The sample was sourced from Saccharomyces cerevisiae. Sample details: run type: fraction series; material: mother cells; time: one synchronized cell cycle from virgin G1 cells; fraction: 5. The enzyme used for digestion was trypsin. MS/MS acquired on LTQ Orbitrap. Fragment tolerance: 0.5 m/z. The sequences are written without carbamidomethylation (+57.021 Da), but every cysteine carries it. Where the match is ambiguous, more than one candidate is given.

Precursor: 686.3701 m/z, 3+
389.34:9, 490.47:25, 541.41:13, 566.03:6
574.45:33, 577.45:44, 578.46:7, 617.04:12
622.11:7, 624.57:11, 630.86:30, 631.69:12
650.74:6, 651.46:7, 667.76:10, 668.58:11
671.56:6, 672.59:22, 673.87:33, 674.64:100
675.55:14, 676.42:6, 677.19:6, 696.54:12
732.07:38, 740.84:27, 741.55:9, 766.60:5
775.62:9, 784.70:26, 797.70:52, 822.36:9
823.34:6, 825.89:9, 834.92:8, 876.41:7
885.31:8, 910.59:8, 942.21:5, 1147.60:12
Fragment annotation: no ion series assigned
Match: no peptide assigned
Observed mass: 2056.088 Da